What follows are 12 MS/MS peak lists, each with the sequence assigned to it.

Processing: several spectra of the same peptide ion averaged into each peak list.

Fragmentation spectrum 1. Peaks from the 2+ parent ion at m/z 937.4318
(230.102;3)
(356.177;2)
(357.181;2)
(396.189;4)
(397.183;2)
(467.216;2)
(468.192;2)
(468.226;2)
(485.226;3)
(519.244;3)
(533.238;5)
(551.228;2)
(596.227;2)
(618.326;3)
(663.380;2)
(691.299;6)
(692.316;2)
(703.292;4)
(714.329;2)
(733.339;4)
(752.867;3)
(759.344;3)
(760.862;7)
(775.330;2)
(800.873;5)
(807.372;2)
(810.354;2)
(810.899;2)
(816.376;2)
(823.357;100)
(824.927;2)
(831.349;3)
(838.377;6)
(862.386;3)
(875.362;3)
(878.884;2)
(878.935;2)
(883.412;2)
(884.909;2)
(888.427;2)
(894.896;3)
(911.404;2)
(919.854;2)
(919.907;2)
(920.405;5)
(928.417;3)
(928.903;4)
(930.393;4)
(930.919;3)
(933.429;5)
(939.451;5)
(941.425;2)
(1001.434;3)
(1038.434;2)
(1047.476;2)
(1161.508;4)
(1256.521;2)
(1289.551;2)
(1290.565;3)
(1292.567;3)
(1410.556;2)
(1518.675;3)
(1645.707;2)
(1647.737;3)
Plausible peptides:
1. ENLGAVENNAEDVGWEK, near certain
Monoisotopic mass: 1872.8490 Da; Order taken from the database: E1-L3, G4-A5, G14-K17
Identified fragments:
(230.102;3) <?>
(356.177;2) <?>
(357.181;2) <b3+>
(396.189;4) <b4-H2O+>
(397.183;2) <b4-NH3+>
(467.216;2) <y8++>
(468.192;2) <b5-NH3+>
(468.226;2) <?>
(485.226;3) <b5+>
(519.244;3) <y4+>
(533.238;5) <?>
(551.228;2) <?>
(596.227;2) <?>
(618.326;3) <y5+>
(663.380;2) <?>
(691.299;6) <?>
(692.316;2) <?>
(703.292;4) <?>
(714.329;2) <?>
(733.339;4) <y6+>
(752.867;3) <?>
(759.344;3) <y14++>
(760.862;7) <?>
(775.330;2) <?>
(800.873;5) <?>
(807.372;2) <y15-NH3++>
(810.354;2) <b8-NH3+>
(810.899;2) <?>
(816.376;2) <?>
(823.357;100) <?>
(824.927;2) <?>
(831.349;3) <?>
(838.377;6) <?>
(862.386;3) <y7+>
(875.362;3) <?>
(878.884;2) <?>
(878.935;2) <?>
(883.412;2) <?>
(884.909;2) <?>
(888.427;2) <?>
(894.896;3) <?>
(911.404;2) <?>
(919.854;2) <?>
(919.907;2) <?>
(920.405;5) <?>
(928.417;3) <parent-H2O++>
(928.903;4) <parent-NH3++>
(930.393;4) <?>
(930.919;3) <?>
(933.429;5) <y8+>
(939.451;5) <?>
(941.425;2) <b9+>
(1001.434;3) <?>
(1038.434;2) <?>
(1047.476;2) <y9+>
(1161.508;4) <y10+>
(1256.521;2) <b12+>
(1289.551;2) <?>
(1290.565;3) <y11+>
(1292.567;3) <?>
(1410.556;2) <?>
(1518.675;3) <?>
(1645.707;2) <?>
(1647.737;3) <?>

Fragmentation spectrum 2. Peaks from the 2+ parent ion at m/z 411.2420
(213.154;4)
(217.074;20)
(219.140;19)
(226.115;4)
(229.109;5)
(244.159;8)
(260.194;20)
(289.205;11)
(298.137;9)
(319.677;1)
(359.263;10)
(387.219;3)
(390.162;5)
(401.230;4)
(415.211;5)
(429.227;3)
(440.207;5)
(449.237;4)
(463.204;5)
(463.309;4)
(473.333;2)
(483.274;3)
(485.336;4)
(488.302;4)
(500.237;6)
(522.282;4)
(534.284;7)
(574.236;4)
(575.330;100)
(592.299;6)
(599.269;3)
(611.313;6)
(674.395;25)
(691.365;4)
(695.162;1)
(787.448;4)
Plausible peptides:
1. FVSEVLK, near certain
Monoisotopic mass: 820.4695 Da; Order taken from the database: L6-K7
Identified fragments:
(213.154;4) <VL internal>
(217.074;20) <SE internal>
(219.140;19) <a2+>
(226.115;4) <?>
(229.109;5) <?>
(244.159;8) <?>
(260.194;20) <y2+>
(289.205;11) <?>
(298.137;9) <?>
(319.677;1) <?>
(359.263;10) <y3+>
(387.219;3) <?>
(390.162;5) <?>
(401.230;4) <?>
(415.211;5) <VSEV internal>
(429.227;3) <SEVL internal>
(440.207;5) <?>
(449.237;4) <?>
(463.204;5) <b4+>
(463.309;4) <?>
(473.333;2) <?>
(483.274;3) <?>
(485.336;4) <?>
(488.302;4) <y4+>
(500.237;6) <?>
(522.282;4) <?>
(534.284;7) <?>
(574.236;4) <?>
(575.330;100) <y5+>
(592.299;6) <?>
(599.269;3) <?>
(611.313;6) <?>
(674.395;25) <y6+>
(691.365;4) <?>
(695.162;1) <?>
(787.448;4) <?>

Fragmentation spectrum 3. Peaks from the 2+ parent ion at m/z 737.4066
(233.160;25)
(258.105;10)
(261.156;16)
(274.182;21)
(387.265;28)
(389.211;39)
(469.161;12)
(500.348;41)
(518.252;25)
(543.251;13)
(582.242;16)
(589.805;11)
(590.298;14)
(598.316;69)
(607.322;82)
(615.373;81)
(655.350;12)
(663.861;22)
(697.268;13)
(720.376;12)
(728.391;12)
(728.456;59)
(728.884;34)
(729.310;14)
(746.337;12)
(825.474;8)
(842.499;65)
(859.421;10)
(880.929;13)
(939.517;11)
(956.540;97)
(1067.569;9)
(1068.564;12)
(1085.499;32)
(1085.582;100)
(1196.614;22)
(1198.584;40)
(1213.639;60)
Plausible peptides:
1. FLQENNLDLIVR, near certain
Monoisotopic mass: 1472.7987 Da; Order taken from the database: V11-R12
Identified fragments:
(233.160;25) <a2+>
(258.105;10) <QE internal>
(261.156;16) <b2+>
(274.182;21) <y2+>
(387.265;28) <y3+>
(389.211;39) <b3+>
(469.161;12) <?>
(500.348;41) <y4+>
(518.252;25) <b4+>
(543.251;13) <?>
(582.242;16) <?>
(589.805;11) <?>
(590.298;14) <?>
(598.316;69) <y10-H2O++>
(607.322;82) <y10++>
(615.373;81) <y5+>
(655.350;12) <y11-NH3++>
(663.861;22) <y11++>
(697.268;13) <?>
(720.376;12) <?>
(728.391;12) <parent-H2O++>
(728.456;59) <y6+>
(728.884;34) <parent-NH3++>
(729.310;14) <b6-NH3+>
(746.337;12) <b6+>
(825.474;8) <y7-NH3+>
(842.499;65) <y7+>
(859.421;10) <b7+>
(880.929;13) <?>
(939.517;11) <y8-NH3+>
(956.540;97) <y8+>
(1067.569;9) <y9-H2O+>
(1068.564;12) <y9-NH3+>
(1085.499;32) <?>
(1085.582;100) <y9+>
(1196.614;22) <y10-NH3+>
(1198.584;40) <?>
(1213.639;60) <y10+>

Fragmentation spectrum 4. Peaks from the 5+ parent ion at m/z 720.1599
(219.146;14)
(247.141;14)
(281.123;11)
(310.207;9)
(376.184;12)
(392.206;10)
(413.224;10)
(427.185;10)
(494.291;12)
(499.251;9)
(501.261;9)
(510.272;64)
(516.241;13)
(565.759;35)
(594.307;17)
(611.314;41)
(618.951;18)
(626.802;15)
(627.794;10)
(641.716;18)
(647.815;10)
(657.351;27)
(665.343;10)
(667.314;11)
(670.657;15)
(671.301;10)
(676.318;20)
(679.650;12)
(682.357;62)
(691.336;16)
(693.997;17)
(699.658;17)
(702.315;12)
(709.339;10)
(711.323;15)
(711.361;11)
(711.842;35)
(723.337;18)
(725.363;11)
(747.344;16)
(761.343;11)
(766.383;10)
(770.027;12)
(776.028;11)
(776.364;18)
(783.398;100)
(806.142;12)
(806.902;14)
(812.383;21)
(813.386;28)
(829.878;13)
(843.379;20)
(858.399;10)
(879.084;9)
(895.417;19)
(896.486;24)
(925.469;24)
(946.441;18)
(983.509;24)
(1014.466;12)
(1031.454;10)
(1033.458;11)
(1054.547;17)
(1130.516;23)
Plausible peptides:
1. FVEPPTPMHPDSAHPSPVHPAATAAASLTATPTHR, very likely
Monoisotopic mass: 3595.7630 Da; Order taken from the database: F1-V2, P4-A25, T33-R35
Identified fragments:
(219.146;14) <a2+>
(247.141;14) <b2+>
(281.123;11) <?>
(310.207;9) <?>
(376.184;12) <b3+>
(392.206;10) <y7++>
(413.224;10) <y3+>
(427.185;10) <?>
(494.291;12) <?>
(499.251;9) <?>
(501.261;9) <?>
(510.272;64) <y4+>
(516.241;13) <?>
(565.759;35) <?>
(594.307;17) <y5-NH3+>
(611.314;41) <y5+>
(618.951;18) <?>
(626.802;15) <?>
(627.794;10) <?>
(641.716;18) <?>
(647.815;10) <?>
(657.351;27) <?>
(665.343;10) <y6-NH3+>
(667.314;11) <?>
(670.657;15) <?>
(671.301;10) <?>
(676.318;20) <?>
(679.650;12) <?>
(682.357;62) <y6+>
(691.336;16) <?>
(693.997;17) <?>
(699.658;17) <?>
(702.315;12) <?>
(709.339;10) <?>
(711.323;15) <?>
(711.361;11) <y15-H2O++>
(711.842;35) <y15-NH3++>
(723.337;18) <?>
(725.363;11) <?>
(747.344;16) <?>
(761.343;11) <?>
(766.383;10) <y7-NH3+>
(770.027;12) <?>
(776.028;11) <?>
(776.364;18) <?>
(783.398;100) <y7+>
(806.142;12) <?>
(806.902;14) <?>
(812.383;21) <?>
(813.386;28) <?>
(829.878;13) <?>
(843.379;20) <?>
(858.399;10) <?>
(879.084;9) <?>
(895.417;19) <?>
(896.486;24) <y8+>
(925.469;24) <?>
(946.441;18) <?>
(983.509;24) <y9+>
(1014.466;12) <?>
(1031.454;10) <?>
(1033.458;11) <?>
(1054.547;17) <y10+>
(1130.516;23) <?>

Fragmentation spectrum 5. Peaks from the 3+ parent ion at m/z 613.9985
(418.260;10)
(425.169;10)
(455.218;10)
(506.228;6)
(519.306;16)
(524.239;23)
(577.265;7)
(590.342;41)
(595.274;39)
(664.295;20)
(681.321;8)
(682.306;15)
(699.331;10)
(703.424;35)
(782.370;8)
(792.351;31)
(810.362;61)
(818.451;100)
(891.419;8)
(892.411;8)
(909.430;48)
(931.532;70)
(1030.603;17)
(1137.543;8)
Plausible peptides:
1. EHSAVASQVIDLATSLAK, near certain
Monoisotopic mass: 1838.9738 Da; Order taken from the database: E1-A4, S15-K18
Identified fragments:
(418.260;10) <y4+>
(425.169;10) <b4+>
(455.218;10) <b9++>
(506.228;6) <b5-H2O+>
(519.306;16) <y5+>
(524.239;23) <b5+>
(577.265;7) <b6-H2O+>
(590.342;41) <y6+>
(595.274;39) <b6+>
(664.295;20) <b7-H2O+>
(681.321;8) <?>
(682.306;15) <b7+>
(699.331;10) <?>
(703.424;35) <y7+>
(782.370;8) <a8+>
(792.351;31) <b8-H2O+>
(810.362;61) <b8+>
(818.451;100) <y8+>
(891.419;8) <b9-H2O+>
(892.411;8) <b9-NH3+>
(909.430;48) <b9+>
(931.532;70) <y9+>
(1030.603;17) <y10+>
(1137.543;8) <b11+>

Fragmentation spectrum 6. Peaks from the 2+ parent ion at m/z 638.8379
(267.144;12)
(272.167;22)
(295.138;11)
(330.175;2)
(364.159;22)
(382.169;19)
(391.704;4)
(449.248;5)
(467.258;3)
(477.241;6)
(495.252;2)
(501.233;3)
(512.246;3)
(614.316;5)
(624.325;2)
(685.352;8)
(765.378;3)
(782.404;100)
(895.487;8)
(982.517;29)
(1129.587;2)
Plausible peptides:
1. FFSLPALNDPR, near certain
Monoisotopic mass: 1275.6612 Da; Order taken from the database: N8-D9, P10-R11
Identified fragments:
(267.144;12) <a2+>
(272.167;22) <y2+>
(295.138;11) <b2+>
(330.175;2) <?>
(364.159;22) <b3-H2O+>
(382.169;19) <b3+>
(391.704;4) <y7++>
(449.248;5) <?>
(467.258;3) <a4+>
(477.241;6) <b4-H2O+>
(495.252;2) <b4+>
(501.233;3) <y4+>
(512.246;3) <?>
(614.316;5) <y5+>
(624.325;2) <?>
(685.352;8) <y6+>
(765.378;3) <y7-NH3+>
(782.404;100) <y7+>
(895.487;8) <y8+>
(982.517;29) <y9+>
(1129.587;2) <y10+>

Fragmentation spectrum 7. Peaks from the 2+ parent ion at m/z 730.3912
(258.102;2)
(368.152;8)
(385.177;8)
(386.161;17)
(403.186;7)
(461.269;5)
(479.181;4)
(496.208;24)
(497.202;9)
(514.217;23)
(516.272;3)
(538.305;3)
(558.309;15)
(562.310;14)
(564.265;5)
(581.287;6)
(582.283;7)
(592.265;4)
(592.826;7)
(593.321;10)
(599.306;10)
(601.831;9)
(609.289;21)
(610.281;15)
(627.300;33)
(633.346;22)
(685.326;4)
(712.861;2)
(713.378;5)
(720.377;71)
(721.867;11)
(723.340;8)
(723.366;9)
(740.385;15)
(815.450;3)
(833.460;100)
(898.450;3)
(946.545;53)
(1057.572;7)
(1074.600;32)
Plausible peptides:
1. EGAQQIISATTAAAK, near certain
Monoisotopic mass: 1458.7678 Da; Order taken from the database: E1-A3, T11-K15
Identified fragments:
(258.102;2) <b3+>
(368.152;8) <b4-H2O+>
(385.177;8) <GAQQ internal>
(386.161;17) <b4+>
(403.186;7) <?>
(461.269;5) <y5+>
(479.181;4) <?>
(496.208;24) <b5-H2O+>
(497.202;9) <?>
(514.217;23) <b5+>
(516.272;3) <?>
(538.305;3) <?>
(558.309;15) <?>
(562.310;14) <y6+>
(564.265;5) <?>
(581.287;6) <?>
(582.283;7) <?>
(592.265;4) <?>
(592.826;7) <y12-H2O++>
(593.321;10) <y12-NH3++>
(599.306;10) <a6+>
(601.831;9) <y12++>
(609.289;21) <b6-H2O+>
(610.281;15) <?>
(627.300;33) <b6+>
(633.346;22) <y7+>
(685.326;4) <?>
(712.861;2) <?>
(713.378;5) <?>
(720.377;71) <y8+>
(721.867;11) <parent-NH3++>
(723.340;8) <?>
(723.366;9) <?>
(740.385;15) <b7+>
(815.450;3) <y9-H2O+>
(833.460;100) <y9+>
(898.450;3) <b9+>
(946.545;53) <y10+>
(1057.572;7) <y11-NH3+>
(1074.600;32) <y11+>

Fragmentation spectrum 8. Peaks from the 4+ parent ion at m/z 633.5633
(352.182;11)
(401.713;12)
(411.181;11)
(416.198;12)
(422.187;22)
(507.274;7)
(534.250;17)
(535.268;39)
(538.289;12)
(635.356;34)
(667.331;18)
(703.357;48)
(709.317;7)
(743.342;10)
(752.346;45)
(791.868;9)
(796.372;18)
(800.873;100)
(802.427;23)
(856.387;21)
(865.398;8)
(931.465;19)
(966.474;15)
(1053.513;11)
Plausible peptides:
1. FHHLPAVEPPTDHSGIEEYISR, near certain
Monoisotopic mass: 2530.2241 Da; Order taken from the database: F1-H3, P5-A6, P10-H13, G15-I16, Y19-R22
Identified fragments:
(352.182;11) <b6++>
(401.713;12) <b7++>
(411.181;11) <PPTD internal>
(416.198;12) <?>
(422.187;22) <b3+>
(507.274;7) <a4+>
(534.250;17) <y14+++>
(535.268;39) <b4+>
(538.289;12) <y4+>
(635.356;34) <?>
(667.331;18) <y5+>
(703.357;48) <b6+>
(709.317;7) <?>
(743.342;10) <y13-H2O++>
(752.346;45) <y13++>
(791.868;9) <y14-H2O++>
(796.372;18) <y6+>
(800.873;100) <y14++>
(802.427;23) <b7+>
(856.387;21) <y15-H2O++>
(865.398;8) <y15++>
(931.465;19) <b8+>
(966.474;15) <y8+>
(1053.513;11) <y9+>

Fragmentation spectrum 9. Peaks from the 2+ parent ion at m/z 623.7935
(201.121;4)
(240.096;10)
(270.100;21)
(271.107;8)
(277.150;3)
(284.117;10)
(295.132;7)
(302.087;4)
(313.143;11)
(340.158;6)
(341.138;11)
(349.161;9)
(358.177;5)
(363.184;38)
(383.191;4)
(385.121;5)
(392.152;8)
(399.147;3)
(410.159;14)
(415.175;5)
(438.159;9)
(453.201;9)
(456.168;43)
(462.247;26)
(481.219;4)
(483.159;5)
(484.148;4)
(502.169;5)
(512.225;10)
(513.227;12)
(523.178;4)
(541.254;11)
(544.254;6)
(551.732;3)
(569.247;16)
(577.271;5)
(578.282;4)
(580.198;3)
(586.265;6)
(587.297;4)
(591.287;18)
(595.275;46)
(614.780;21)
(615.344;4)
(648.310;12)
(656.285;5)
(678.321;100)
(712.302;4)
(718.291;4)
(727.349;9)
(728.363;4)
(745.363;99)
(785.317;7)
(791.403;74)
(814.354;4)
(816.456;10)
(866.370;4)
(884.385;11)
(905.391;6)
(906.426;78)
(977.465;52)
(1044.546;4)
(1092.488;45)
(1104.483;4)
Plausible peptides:
1. GPDADISEVSEK, near certain
Monoisotopic mass: 1245.5725 Da; Order taken from the database: S10-K12
Identified fragments:
(201.121;4) <IS internal>
(240.096;10) <?>
(270.100;21) <b3+>
(271.107;8) <b3+ isotope>
(277.150;3) <?>
(284.117;10) <PDA internal>
(295.132;7) <?>
(302.087;4) <?>
(313.143;11) <a4+>
(340.158;6) <?>
(341.138;11) <b4+>
(349.161;9) <?>
(358.177;5) <?>
(363.184;38) <y3+>
(383.191;4) <?>
(385.121;5) <?>
(392.152;8) <?>
(399.147;3) <PDAD internal>
(410.159;14) <?>
(415.175;5) <DADI internal>
(438.159;9) <b5-H2O+>
(453.201;9) <?>
(456.168;43) <b5+>
(462.247;26) <y4+>
(481.219;4) <?>
(483.159;5) <?>
(484.148;4) <?>
(502.169;5) <?>
(512.225;10) <PDADI internal>
(513.227;12) <?>
(523.178;4) <?>
(541.254;11) <a6+>
(544.254;6) <?>
(551.732;3) <?>
(569.247;16) <b6+>
(577.271;5) <?>
(578.282;4) <?>
(580.198;3) <?>
(586.265;6) <y11-H2O++>
(587.297;4) <?>
(591.287;18) <y5+>
(595.275;46) <y11++>
(614.780;21) <parent-H2O++>
(615.344;4) <?>
(648.310;12) <?>
(656.285;5) <b7+>
(678.321;100) <y6+>
(712.302;4) <?>
(718.291;4) <?>
(727.349;9) <?>
(728.363;4) <?>
(745.363;99) <?>
(785.317;7) <b8+>
(791.403;74) <y7+>
(814.354;4) <?>
(816.456;10) <?>
(866.370;4) <b9-H2O+>
(884.385;11) <b9+>
(905.391;6) <?>
(906.426;78) <y8+>
(977.465;52) <y9+>
(1044.546;4) <?>
(1092.488;45) <y10+>
(1104.483;4) <?>

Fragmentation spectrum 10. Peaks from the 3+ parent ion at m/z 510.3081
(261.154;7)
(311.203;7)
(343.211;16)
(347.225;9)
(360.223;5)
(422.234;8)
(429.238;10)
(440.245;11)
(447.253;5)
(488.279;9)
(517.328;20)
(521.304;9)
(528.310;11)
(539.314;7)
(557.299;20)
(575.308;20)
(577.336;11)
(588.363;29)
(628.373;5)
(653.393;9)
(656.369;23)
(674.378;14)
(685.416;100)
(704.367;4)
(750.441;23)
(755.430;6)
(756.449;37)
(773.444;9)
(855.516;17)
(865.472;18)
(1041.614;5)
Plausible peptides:
1. FLVQSVVAPAGITVK, near certain
Monoisotopic mass: 1527.9025 Da; Order taken from the database: F1-L2, G11-I12, T13-K15
Identified fragments:
(261.154;7) <b2+>
(311.203;7) <?>
(343.211;16) <y7++>
(347.225;9) <y3+>
(360.223;5) <b3+>
(422.234;8) <?>
(429.238;10) <?>
(440.245;11) <PAGIT internal>
(447.253;5) <?>
(488.279;9) <b4+>
(517.328;20) <y5+>
(521.304;9) <?>
(528.310;11) <?>
(539.314;7) <PAGITV internal>
(557.299;20) <b5-H2O+>
(575.308;20) <b5+>
(577.336;11) <?>
(588.363;29) <y6+>
(628.373;5) <?>
(653.393;9) <?>
(656.369;23) <b6-H2O+>
(674.378;14) <b6+>
(685.416;100) <y7+>
(704.367;4) <?>
(750.441;23) <?>
(755.430;6) <b7-H2O+>
(756.449;37) <y8+>
(773.444;9) <b7+>
(855.516;17) <y9+>
(865.472;18) <?>
(1041.614;5) <y11+>

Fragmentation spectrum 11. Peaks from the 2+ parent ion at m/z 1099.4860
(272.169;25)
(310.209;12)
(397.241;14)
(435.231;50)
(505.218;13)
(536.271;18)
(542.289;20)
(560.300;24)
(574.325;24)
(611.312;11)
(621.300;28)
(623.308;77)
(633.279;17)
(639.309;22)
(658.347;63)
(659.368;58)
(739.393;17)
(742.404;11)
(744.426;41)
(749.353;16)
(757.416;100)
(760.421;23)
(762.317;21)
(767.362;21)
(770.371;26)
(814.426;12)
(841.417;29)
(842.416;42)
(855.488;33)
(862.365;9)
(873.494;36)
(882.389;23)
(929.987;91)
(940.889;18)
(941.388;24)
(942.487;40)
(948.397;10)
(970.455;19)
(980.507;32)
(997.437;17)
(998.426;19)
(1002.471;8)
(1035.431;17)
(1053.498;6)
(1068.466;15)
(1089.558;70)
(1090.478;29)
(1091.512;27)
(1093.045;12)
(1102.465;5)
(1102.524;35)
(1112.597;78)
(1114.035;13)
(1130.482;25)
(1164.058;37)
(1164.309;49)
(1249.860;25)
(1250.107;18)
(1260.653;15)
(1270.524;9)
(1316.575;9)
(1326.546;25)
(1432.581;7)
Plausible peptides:
1. GFIGTYQDWC[Carbamidomethyl]EAFSTYPR, near certain
Monoisotopic mass: 2196.9575 Da; Order taken from the database: G1-F2, G4-Y6, P17-R18
Identified fragments:
(272.169;25) <y2+>
(310.209;12) <?>
(397.241;14) <?>
(435.231;50) <y3+>
(505.218;13) <?>
(536.271;18) <y4+>
(542.289;20) <?>
(560.300;24) <?>
(574.325;24) <?>
(611.312;11) <a6+>
(621.300;28) <b6-H2O+>
(623.308;77) <y5+>
(633.279;17) <?>
(639.309;22) <b6+>
(658.347;63) <?>
(659.368;58) <?>
(739.393;17) <?>
(742.404;11) <?>
(744.426;41) <?>
(749.353;16) <b7-H2O+>
(757.416;100) <?>
(760.421;23) <?>
(762.317;21) <?>
(767.362;21) <b7+>
(770.371;26) <y6+>
(814.426;12) <?>
(841.417;29) <y7+>
(842.416;42) <?>
(855.488;33) <?>
(862.365;9) <?>
(873.494;36) <?>
(882.389;23) <b8+>
(929.987;91) <?>
(940.889;18) <y15++>
(941.388;24) <y15++ isotope>
(942.487;40) <?>
(948.397;10) <?>
(970.455;19) <y8+>
(980.507;32) <?>
(997.437;17) <y16++>
(998.426;19) <?>
(1002.471;8) <?>
(1035.431;17) <?>
(1053.498;6) <?>
(1068.466;15) <b9+>
(1089.558;70) <?>
(1090.478;29) <parent-H2O++>
(1091.512;27) <?>
(1093.045;12) <?>
(1102.465;5) <?>
(1102.524;35) <?>
(1112.597;78) <?>
(1114.035;13) <?>
(1130.482;25) <y9+>
(1164.058;37) <?>
(1164.309;49) <?>
(1249.860;25) <?>
(1250.107;18) <?>
(1260.653;15) <?>
(1270.524;9) <?>
(1316.575;9) <y10+>
(1326.546;25) <?>
(1432.581;7) <?>

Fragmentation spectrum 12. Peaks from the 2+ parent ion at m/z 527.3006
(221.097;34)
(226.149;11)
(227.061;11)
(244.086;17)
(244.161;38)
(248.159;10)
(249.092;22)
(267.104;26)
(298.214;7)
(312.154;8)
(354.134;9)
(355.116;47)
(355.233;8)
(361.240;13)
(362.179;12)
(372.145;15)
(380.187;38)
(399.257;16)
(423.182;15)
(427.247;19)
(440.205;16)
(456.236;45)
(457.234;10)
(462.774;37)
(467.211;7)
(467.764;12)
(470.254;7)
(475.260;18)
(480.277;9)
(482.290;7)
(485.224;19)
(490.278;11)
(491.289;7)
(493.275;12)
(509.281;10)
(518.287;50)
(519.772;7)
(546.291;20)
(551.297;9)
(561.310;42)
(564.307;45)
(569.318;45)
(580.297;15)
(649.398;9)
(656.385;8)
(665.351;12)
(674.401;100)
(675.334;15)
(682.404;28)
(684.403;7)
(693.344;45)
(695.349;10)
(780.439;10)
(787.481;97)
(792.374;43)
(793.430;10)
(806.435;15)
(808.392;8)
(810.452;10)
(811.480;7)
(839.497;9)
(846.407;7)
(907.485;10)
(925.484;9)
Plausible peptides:
1. EHILAELTK, near certain
Monoisotopic mass: 1052.5866 Da; Order taken from the database: none
Identified fragments:
(221.097;34) <?>
(226.149;11) <?>
(227.061;11) <?>
(244.086;17) <?>
(244.161;38) <?>
(248.159;10) <y2+>
(249.092;22) <b2-H2O+>
(267.104;26) <b2+>
(298.214;7) <ILA internal>
(312.154;8) <?>
(354.134;9) <?>
(355.116;47) <?>
(355.233;8) <?>
(361.240;13) <y3+>
(362.179;12) <b3-H2O+>
(372.145;15) <?>
(380.187;38) <b3+>
(399.257;16) <?>
(423.182;15) <?>
(427.247;19) <ILAE internal>
(440.205;16) <?>
(456.236;45) <?>
(457.234;10) <?>
(462.774;37) <y8++>
(467.211;7) <?>
(467.764;12) <?>
(470.254;7) <?>
(475.260;18) <b4-H2O+>
(480.277;9) <?>
(482.290;7) <?>
(485.224;19) <?>
(490.278;11) <y4+>
(491.289;7) <y4+ isotope>
(493.275;12) <b4+>
(509.281;10) <?>
(518.287;50) <parent-H2O++>
(519.772;7) <?>
(546.291;20) <b5-H2O+>
(551.297;9) <?>
(561.310;42) <y5+>
(564.307;45) <b5+>
(569.318;45) <?>
(580.297;15) <?>
(649.398;9) <?>
(656.385;8) <y6-H2O+>
(665.351;12) <a6+>
(674.401;100) <y6+>
(675.334;15) <b6-H2O+>
(682.404;28) <?>
(684.403;7) <?>
(693.344;45) <b6+>
(695.349;10) <?>
(780.439;10) <?>
(787.481;97) <y7+>
(792.374;43) <?>
(793.430;10) <?>
(806.435;15) <b7+>
(808.392;8) <?>
(810.452;10) <?>
(811.480;7) <?>
(839.497;9) <?>
(846.407;7) <?>
(907.485;10) <b8+>
(925.484;9) <?>

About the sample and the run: The sample is from Zea mays. The data were collected using CID fragmentation.